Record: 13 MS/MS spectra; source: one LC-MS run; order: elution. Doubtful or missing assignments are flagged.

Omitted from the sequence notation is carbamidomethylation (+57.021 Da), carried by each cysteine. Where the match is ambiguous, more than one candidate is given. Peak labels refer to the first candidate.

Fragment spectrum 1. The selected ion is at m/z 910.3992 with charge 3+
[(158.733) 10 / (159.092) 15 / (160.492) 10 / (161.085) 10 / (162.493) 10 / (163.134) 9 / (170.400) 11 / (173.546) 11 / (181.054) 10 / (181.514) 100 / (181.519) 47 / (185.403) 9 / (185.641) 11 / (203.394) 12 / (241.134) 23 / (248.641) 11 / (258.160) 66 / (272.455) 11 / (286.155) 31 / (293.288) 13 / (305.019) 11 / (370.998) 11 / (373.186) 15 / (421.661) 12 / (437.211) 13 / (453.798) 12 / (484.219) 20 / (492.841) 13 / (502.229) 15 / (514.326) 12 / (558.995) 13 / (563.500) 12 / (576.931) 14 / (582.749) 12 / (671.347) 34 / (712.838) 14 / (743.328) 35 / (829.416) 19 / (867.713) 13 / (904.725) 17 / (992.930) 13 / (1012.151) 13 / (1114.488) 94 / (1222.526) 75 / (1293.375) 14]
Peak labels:
- 159.09: W immonium
- 258.16: a2
- 286.16: b2
- 373.19: b3
- 484.22: b4-H2O
- 502.23: b4
- 671.35: y7
- 829.42: y9
- 904.73: precursor-NH3^3+
- 992.93: y20-NH3^2+
- 1114.49: y22^2+
- 1222.53: y24^2+
Likeliest peptide: WVSEPEQQDADDGAKEDASPAAGAER, 60%

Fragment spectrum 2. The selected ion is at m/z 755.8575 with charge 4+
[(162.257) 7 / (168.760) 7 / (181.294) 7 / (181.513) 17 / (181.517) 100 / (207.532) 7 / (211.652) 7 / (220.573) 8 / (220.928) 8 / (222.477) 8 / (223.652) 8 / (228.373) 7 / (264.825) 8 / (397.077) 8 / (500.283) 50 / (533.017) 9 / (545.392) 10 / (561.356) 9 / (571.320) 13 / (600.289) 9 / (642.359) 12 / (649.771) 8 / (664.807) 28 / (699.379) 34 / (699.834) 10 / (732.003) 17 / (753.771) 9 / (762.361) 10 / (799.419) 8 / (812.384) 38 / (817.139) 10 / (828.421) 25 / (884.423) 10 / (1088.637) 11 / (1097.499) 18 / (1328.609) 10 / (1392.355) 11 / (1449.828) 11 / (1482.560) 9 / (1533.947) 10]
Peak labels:
- 500.28: y4
- 571.32: y5
- 600.29: b11^2+
- 642.36: y6
- 664.81: b12^2+
- 699.38: y7
- 812.38: b15^2+
- 828.42: y8
- 1328.61: b12
Likeliest peptide: KAAQRAEEGEEEPPTPLDDEEGAAPVER, 90%
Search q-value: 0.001; Protein's organism: Chlamydomonas reinhardtii

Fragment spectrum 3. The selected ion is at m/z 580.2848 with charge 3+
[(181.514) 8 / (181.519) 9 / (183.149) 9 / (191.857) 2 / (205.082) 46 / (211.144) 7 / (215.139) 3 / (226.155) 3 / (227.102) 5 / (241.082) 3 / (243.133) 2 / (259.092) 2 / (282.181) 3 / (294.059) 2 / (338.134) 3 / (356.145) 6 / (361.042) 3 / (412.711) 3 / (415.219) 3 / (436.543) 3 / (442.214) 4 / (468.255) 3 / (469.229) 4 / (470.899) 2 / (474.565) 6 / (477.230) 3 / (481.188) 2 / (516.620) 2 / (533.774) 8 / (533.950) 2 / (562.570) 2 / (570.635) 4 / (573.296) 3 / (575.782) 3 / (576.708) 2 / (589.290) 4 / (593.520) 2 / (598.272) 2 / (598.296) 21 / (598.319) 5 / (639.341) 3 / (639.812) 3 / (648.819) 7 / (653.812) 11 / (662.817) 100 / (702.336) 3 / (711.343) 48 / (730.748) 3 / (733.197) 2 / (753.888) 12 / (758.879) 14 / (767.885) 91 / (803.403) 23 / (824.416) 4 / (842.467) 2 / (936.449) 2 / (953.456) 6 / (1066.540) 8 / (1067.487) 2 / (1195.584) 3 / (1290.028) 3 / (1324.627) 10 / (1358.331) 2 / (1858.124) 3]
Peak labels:
- 533.77: b13^2+
- 589.29: b14-H2O^2+
- 598.30: b14^2+
- 711.34: b8
- 1066.54: b13
- 1195.58: b14
Likeliest peptide: LGTTHSGGLGGGAEGGGTPR, 60%

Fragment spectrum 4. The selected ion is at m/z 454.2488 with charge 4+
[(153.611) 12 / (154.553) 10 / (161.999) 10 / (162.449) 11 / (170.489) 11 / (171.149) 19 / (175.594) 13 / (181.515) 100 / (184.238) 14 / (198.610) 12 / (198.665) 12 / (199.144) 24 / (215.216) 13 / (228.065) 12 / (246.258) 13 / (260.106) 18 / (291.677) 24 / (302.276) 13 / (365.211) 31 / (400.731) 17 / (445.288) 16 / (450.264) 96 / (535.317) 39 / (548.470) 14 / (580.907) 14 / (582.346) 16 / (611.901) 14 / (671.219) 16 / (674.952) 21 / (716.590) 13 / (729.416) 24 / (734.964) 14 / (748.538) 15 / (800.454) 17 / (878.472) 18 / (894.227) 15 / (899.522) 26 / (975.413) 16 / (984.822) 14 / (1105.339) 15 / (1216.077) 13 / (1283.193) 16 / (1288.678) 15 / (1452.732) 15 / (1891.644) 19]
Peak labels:
- 365.21: y7^2+
- 400.73: y8^2+
- 450.26: y9^2+
- 729.42: y7
- 800.45: y8
- 899.52: y9
- 1452.73: b17-NH3
Likeliest peptide: SQAAAATTAAAVASSIPTPK, 60%

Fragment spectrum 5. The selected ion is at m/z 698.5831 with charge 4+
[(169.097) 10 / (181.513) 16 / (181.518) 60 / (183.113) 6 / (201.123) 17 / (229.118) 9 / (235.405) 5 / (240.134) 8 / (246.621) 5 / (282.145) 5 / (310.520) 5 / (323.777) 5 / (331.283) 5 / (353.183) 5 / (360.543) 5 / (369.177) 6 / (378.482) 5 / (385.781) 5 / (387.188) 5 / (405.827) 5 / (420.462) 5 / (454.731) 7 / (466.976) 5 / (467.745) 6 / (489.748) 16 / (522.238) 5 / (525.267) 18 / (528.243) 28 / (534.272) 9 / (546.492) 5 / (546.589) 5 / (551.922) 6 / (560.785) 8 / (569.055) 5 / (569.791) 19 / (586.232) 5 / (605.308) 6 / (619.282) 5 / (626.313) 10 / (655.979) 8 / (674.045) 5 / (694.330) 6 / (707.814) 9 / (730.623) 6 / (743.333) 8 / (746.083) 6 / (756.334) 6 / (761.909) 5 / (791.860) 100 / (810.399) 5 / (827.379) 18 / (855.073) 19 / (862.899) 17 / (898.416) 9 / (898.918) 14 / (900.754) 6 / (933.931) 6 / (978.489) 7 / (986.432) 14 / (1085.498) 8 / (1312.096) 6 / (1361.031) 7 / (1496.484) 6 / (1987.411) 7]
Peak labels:
- 169.10: internal-PA
- 201.12: a2
- 229.12: b2
- 240.13: internal-PAA
- 282.15: b3-H2O
- 353.18: b4-H2O
- 369.18: internal-EPAA
- 387.19: internal-KEE
- 489.75: b10-H2O^2+
- 525.27: b11-H2O^2+
- 528.24: y13^3+
- 534.27: b11^2+
- 551.92: y14^3+
- 560.79: b12-H2O^2+
- 569.79: b12^2+
- 605.31: b13^2+
- 619.28: y4
- 694.33: precursor-NH3^4+
- 707.81: y11^2+
- 743.33: y12^2+
- 791.86: y13^2+
- 810.40: b8-H2O
- 827.38: y14^2+
- 855.07: y24^3+
- 862.90: y15^2+
- 898.42: y16^2+
- 898.92: y16^2+ isotope
- 933.93: y17^2+
- 978.49: b10-H2O
- 986.43: y7
- 1085.50: y8
Likeliest peptide: EVAAAKEEPAAAAPAAEEVTEHWEER, 90%
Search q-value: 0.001; Protein's organism: Chlamydomonas reinhardtii

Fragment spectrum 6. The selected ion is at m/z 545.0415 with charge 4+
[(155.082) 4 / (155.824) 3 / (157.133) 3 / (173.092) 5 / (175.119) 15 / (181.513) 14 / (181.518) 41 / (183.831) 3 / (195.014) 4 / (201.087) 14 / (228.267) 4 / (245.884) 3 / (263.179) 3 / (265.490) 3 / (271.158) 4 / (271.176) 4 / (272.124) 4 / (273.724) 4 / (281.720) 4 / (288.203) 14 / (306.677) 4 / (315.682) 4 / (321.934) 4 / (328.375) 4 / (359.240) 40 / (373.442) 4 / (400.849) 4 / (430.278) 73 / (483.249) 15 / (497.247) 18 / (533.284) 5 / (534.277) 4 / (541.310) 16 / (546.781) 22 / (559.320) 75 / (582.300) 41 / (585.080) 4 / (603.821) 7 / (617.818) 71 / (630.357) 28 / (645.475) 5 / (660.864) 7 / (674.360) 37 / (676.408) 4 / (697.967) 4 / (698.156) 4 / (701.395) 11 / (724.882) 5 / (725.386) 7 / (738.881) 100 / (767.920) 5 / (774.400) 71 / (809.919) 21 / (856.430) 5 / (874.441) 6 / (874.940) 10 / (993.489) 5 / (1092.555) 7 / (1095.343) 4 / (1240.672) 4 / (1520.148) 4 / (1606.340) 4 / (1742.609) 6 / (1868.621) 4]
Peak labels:
- 173.09: internal-EA-CO
- 175.12: y1
- 201.09: internal-EA
- 271.16: y5-H2O^2+
- 271.18: y2-NH3
- 272.12: internal-EAA
- 288.20: y2
- 306.68: y6-H2O^2+
- 315.68: y6^2+
- 359.24: y3
- 430.28: y4
- 497.25: b9^2+
- 541.31: y5-H2O
- 546.78: b10^2+
- 559.32: y5
- 582.30: b11^2+
- 617.82: b12^2+
- 630.36: y6
- 674.36: b13^2+
- 701.40: y7
- 738.88: b14^2+
- 774.40: b15^2+
- 809.92: b16^2+
- 856.43: b8
- 874.44: b17^2+
- 874.94: b17^2+ isotope
- 993.49: b9
- 1092.56: b10
Likeliest peptide: SAANLRNEHVAALEAAEAALR, 99%
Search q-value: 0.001; Protein's organism: Chlamydomonas reinhardtii

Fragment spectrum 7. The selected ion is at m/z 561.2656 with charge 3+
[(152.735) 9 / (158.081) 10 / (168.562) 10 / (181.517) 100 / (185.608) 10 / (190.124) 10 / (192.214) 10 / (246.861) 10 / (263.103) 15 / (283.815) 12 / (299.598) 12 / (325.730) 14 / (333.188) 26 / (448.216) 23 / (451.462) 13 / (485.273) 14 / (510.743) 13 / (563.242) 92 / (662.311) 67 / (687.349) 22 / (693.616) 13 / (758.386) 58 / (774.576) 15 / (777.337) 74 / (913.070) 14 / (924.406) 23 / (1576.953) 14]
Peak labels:
- 263.10: internal-FD
- 333.19: y3
- 448.22: y4
- 485.27: b4
- 510.74: b9^2+
- 563.24: y5
- 662.31: y6
- 687.35: b6
- 758.39: b7
- 777.34: y7
- 924.41: y8
Likeliest peptide: DKQLMAAFDVDDTGR, 99%
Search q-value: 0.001; Protein's organism: Chlamydomonas reinhardtii

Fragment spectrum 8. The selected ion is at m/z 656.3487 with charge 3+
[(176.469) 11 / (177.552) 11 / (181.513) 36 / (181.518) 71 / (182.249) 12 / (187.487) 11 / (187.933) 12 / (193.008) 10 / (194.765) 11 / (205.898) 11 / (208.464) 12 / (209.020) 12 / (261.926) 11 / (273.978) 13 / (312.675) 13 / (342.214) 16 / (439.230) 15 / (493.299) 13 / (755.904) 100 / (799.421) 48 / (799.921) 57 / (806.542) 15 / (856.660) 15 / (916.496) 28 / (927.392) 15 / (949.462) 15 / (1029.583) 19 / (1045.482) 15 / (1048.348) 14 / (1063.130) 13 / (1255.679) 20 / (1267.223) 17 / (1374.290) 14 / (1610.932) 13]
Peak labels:
- 439.23: b6-H2O
- 755.90: y14^2+
- 799.42: y15^2+
- 799.92: y15^2+ isotope
- 916.50: y8
- 1029.58: y9
- 1255.68: y11
Likeliest peptide: AGAGLSPASPELSFSHLGIR, 90%
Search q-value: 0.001; Protein's organism: Chlamydomonas reinhardtii

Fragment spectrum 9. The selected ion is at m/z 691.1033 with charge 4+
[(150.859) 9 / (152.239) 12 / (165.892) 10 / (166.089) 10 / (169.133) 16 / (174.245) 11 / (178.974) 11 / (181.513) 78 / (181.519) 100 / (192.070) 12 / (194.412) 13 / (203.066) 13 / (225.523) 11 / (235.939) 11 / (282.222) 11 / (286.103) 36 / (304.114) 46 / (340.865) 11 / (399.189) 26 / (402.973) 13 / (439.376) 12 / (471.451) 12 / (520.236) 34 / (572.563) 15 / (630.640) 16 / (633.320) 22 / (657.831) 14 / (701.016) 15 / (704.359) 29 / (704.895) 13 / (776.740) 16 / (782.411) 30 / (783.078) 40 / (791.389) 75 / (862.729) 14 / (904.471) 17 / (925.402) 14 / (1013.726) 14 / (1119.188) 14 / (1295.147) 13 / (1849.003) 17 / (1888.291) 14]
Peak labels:
- 203.07: b2
- 286.10: b3-H2O
- 304.11: b3
- 399.19: b4-H2O
- 520.24: y4
- 633.32: y5
- 704.36: y6
- 782.41: y22^3+
- 791.39: y7
- 904.47: y8
Likeliest peptide: SDTLPVDAPLGHQPITQSLSAIEESR, 90%
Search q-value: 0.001; Protein's organism: Chlamydomonas reinhardtii

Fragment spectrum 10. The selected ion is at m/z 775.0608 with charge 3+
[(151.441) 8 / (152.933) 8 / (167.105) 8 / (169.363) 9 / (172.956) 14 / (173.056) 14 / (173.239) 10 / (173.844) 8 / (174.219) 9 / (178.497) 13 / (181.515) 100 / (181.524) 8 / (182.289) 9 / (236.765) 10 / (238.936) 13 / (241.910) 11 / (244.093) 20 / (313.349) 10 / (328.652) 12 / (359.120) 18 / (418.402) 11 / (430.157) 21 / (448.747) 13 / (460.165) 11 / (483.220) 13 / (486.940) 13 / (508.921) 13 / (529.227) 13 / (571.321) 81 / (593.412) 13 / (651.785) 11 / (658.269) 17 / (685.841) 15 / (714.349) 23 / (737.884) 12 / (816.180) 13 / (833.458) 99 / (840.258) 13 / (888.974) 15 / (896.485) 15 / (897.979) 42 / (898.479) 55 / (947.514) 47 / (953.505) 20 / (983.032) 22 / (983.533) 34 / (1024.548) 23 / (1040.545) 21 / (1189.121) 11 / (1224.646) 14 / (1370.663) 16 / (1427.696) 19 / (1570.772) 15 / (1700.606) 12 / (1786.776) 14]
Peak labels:
- 173.06: b2
- 244.09: b3
- 359.12: b4
- 430.16: b5
- 448.75: y8^2+
- 529.23: b6
- 571.32: y5
- 658.27: b7
- 685.84: b13^2+
- 714.35: b14^2+
- 833.46: y15^2+
- 888.97: y16-H2O^2+
- 896.49: y8
- 897.98: y16^2+
- 898.48: y16^2+ isotope
- 947.51: y17^2+
- 953.51: y9
- 983.03: y18^2+
- 983.53: y18^2+ isotope
- 1024.55: y10
- 1040.55: y19^2+
- 1370.66: b13
- 1427.70: b14
Likeliest peptide: DGADAVEPFRQLAGPLDPELGR, 90%
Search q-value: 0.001; Protein's organism: Chlamydomonas reinhardtii

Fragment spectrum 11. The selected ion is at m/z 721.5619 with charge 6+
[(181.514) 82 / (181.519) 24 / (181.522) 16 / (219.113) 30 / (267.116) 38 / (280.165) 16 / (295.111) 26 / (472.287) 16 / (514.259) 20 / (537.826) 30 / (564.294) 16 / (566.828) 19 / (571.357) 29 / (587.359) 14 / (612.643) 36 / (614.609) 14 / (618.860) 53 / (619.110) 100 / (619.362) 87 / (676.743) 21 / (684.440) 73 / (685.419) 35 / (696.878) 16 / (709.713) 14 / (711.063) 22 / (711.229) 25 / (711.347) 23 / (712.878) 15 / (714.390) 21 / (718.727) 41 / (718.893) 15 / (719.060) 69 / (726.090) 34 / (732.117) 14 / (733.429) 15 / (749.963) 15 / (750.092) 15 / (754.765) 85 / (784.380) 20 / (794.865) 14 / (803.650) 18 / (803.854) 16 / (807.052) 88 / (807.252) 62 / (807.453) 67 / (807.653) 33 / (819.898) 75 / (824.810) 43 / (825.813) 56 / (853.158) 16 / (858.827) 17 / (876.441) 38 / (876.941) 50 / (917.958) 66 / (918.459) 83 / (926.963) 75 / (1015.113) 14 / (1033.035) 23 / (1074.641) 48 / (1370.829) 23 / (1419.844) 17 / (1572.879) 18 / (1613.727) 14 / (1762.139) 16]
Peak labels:
- 267.12: a2
- 295.11: b2
- 472.29: y4
- 537.83: y10^2+
- 571.36: y5
- 587.36: y11^2+
- 676.74: y19^3+
- 684.44: y6
- 685.42: y13^2+
- 718.73: precursor-NH3^6+
- 718.89: precursor-NH3^6+ isotope
- 719.06: precursor-NH3^6+ 2nd isotope
- 754.77: y21^3+
- 784.38: b14^2+
- 819.90: b15^2+
- 824.81: y23^3+
- 876.44: b16^2+
- 876.94: b16^2+ isotope
- 917.96: b17-H2O^2+
- 918.46: b17-H2O^2+ isotope
- 926.96: b17^2+
- 1074.64: y10
Likeliest peptide: YMFGPHPIPGSHVFALTPLSM[+15.9949]GFVNLKPVVPGHVLVSPLR, 90%
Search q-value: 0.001; Protein's organism: Chlamydomonas reinhardtii

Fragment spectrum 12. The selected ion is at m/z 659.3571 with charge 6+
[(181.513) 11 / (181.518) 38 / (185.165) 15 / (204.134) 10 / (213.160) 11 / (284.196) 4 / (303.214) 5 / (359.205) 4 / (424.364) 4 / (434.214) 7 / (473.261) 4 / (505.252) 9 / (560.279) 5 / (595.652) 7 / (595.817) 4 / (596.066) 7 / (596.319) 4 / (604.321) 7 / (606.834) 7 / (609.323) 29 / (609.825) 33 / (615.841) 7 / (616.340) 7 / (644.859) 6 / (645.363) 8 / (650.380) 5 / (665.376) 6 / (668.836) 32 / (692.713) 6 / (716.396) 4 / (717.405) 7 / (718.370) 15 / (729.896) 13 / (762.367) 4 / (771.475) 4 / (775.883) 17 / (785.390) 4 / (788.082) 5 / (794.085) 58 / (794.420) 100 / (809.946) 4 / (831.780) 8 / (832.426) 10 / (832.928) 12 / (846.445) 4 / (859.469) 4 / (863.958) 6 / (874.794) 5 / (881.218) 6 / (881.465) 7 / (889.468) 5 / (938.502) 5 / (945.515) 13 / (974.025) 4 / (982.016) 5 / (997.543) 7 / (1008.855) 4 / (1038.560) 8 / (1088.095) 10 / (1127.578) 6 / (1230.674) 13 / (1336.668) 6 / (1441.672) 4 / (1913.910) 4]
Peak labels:
- 185.17: a2
- 204.13: y2
- 213.16: b2
- 284.20: b3
- 434.21: internal-PAGHA
- 505.25: internal-PAGHAA
- 606.83: b12-H2O^2+
- 615.84: b12^2+
- 616.34: b12^2+ isotope
- 665.38: b13^2+
- 668.84: y12^2+
- 692.71: b21^3+
- 718.37: y13^2+
- 729.90: b14^2+
- 771.48: b8
- 775.88: y14^2+
- 794.09: y23^3+
- 794.42: y23^3+ isotope
- 831.78: y24^3+
- 832.43: y15^2+
- 832.93: y15^2+ isotope
- 859.47: y8
- 874.79: y25^3+
- 938.50: y17^2+
- 974.03: y18^2+
- 1038.56: b21^2+
- 1088.10: b22^2+
- 1230.67: b12
- 1336.67: y12
Likeliest peptide: VLAFAGLVKDSEVELPAGHAAVIIDVPNHEAVWDLAGK, 90%
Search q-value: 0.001; Protein's organism: Chlamydomonas reinhardtii

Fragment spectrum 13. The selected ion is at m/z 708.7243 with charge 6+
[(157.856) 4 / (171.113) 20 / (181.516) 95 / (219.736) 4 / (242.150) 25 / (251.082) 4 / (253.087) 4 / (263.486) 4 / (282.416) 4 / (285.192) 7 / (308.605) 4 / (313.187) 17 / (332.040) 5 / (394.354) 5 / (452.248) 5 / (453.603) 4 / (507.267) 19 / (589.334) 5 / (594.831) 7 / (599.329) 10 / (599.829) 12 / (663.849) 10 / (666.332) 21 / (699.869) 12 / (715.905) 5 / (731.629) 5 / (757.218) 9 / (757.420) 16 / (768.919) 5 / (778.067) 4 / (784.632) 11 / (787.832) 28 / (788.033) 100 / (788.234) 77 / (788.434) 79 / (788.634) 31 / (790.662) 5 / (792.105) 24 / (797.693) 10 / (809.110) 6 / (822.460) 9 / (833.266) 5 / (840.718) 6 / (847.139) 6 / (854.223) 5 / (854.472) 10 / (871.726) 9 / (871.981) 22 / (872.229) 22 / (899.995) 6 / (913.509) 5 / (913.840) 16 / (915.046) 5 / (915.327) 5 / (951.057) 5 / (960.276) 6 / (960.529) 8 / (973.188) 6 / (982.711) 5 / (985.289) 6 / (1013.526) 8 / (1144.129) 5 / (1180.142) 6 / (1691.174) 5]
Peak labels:
- 171.11: b2
- 242.15: b3
- 285.19: a4
- 313.19: b4
- 507.27: y8^2+
- 599.33: y10^2+
- 599.83: y10^2+ isotope
- 663.85: y11^2+
- 666.33: y5
- 792.11: y21^3+
- 1013.53: y8
Likeliest peptide: AVAAPGPSLAEVLRPEALMPVLRDPSVLAELAPHLPEQHR, 60%

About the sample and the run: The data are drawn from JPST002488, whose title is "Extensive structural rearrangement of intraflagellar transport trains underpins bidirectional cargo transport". Taxonomy: Chlamydomonas reinhardtii. The sample: strain: CC-4422 (dhc1b-3, mt+); genotype: dhc1b-3 temperature-sensitive dynein-2 heavy chain mutant; material: cilia; treatment: 34 °C for 10 hours, in situ DSSO cross-linking; medium: Tris-acetate-phosphate (TAP); extract: DSSO cross-linked peptides, size exclusion chromatography fraction; fraction: SEC B2. Cleaved with trypsin. Measured on Orbitrap Eclipse.